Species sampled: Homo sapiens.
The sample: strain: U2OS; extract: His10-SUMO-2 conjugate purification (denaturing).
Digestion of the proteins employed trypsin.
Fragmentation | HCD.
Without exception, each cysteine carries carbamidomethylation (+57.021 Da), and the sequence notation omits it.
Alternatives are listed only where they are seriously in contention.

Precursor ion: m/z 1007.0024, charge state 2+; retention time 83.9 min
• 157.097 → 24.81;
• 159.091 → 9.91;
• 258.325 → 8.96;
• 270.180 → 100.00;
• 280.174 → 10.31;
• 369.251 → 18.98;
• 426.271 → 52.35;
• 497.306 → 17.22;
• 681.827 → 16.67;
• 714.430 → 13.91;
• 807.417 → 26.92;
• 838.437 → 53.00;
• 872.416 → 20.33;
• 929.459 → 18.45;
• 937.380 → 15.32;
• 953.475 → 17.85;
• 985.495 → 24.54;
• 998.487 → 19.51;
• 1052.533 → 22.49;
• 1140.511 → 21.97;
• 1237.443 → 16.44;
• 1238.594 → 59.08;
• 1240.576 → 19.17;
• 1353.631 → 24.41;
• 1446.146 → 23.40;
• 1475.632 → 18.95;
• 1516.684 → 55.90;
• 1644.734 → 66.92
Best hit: [+43.0058]-LLVGAYDADVDIRDYSGK
Conf.: 99%
Close rivals: none found
Intensity explained: 69%; Bond coverage: 10 of 17; Protein: Ankyrin repeat domain-containing protein SOWAHC (SOWAHC, Q53LP3); Location: 359-376; Organism: Homo sapiens; Precursor neutral mass: 2011.990 Da
Labelled peaks: 838.437 -> y7 | 953.475 -> y8 | 1052.533 -> y9 | 1238.594 -> y11 | 1353.631 -> y12 | 1516.684 -> y13 | 1644.734 -> y15 | 872.416 -> y16^2 | 157.097 -> b1 | 270.180 -> b2 | 369.251 -> b3 | 426.271 -> b4 | 497.306 -> b5 | 998.487 -> parent-NH3^2